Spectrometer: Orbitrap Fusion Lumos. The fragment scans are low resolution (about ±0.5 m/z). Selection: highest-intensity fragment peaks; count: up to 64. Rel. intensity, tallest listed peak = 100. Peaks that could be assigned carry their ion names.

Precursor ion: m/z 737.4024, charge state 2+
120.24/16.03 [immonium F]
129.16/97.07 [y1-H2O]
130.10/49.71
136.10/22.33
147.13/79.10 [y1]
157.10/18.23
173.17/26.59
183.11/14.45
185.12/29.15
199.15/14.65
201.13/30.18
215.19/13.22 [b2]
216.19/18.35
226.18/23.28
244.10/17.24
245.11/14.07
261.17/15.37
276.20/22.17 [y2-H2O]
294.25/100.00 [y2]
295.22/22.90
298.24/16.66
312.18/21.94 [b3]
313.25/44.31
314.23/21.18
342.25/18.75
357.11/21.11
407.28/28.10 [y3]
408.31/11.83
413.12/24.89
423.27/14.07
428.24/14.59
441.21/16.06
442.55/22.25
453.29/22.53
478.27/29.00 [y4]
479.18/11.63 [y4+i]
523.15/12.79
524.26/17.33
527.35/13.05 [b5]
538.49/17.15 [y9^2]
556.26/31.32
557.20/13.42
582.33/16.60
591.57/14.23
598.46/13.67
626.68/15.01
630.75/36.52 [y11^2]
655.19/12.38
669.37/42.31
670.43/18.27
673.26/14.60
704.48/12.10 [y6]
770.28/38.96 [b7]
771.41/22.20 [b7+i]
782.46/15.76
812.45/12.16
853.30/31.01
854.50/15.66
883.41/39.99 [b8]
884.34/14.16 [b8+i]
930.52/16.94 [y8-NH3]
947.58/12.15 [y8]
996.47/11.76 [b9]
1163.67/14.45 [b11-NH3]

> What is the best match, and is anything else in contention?
[+42.0106]-GDPSKQDILAIFK, 0.99

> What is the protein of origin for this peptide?
ADP-ribosylation factor GTPase-activating protein 3 (Arfgap3, Q9D8S3), residues 2 to 14.

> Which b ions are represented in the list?
b2, b3, b5, b7, b8 and b9.

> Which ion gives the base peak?
The ion y2 accounts for m/z 294.25: the last 2 residues (FK), charge 1+.

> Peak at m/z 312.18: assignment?
m/z 312.18, ion b3, the first 3 residues (GDP), charge 1+.